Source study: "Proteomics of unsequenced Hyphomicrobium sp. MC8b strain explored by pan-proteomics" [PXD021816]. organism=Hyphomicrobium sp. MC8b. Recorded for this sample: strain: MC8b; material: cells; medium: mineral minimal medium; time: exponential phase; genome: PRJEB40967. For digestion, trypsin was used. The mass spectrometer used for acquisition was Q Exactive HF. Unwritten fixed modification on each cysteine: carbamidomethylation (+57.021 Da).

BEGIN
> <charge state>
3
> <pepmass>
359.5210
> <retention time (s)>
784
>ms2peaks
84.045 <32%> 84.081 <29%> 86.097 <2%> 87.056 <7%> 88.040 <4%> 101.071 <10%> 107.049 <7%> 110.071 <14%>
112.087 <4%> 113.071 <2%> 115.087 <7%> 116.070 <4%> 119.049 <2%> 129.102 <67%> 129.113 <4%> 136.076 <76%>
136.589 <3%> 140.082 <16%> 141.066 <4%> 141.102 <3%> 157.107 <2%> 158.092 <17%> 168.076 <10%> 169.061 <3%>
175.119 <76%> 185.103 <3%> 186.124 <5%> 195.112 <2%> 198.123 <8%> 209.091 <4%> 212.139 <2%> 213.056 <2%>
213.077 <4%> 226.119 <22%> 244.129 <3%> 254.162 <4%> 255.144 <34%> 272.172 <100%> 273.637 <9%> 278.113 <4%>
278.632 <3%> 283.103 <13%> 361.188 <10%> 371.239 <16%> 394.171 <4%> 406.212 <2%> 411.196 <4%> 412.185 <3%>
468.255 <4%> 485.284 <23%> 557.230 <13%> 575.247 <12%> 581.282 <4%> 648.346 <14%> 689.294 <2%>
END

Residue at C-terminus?
R (arginine).

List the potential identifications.
QGDKYNVPR
Certainty: confident

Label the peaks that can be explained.
84.045 (imm Q-NH3), 84.081 (imm K-NH3), 87.056 (imm N), 88.040 (imm D), 101.071 (a1), 112.087 (imm R-NH3), 129.113 (imm R), 136.076 (imm Y), 136.589 (y2²⁺), 157.107 (y1-H2O), 158.092 (a2), 168.076 (b2-H2O), 169.061 (b2-NH3), 175.119 (y1), 186.124 (y3²⁺), 244.129 (internal DK), 254.162 (y2-H2O), 255.144 (y2-NH3), 272.172 (y2), 278.113 (internal YN), 283.103 (b3-H2O), 371.239 (y3), 411.196 (b4-H2O), 412.185 (b4-NH3), 468.255 (y4-NH3), 485.284 (y4), 575.247 (b5-NH3), 648.346 (y5), 689.294 (b6-NH3)

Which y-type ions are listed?
y1, y2, y3, y4 and y5.

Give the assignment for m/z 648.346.
m/z 648.346 is labelled y5, which refers to the last 5 residues (YNVPR), charge 1+.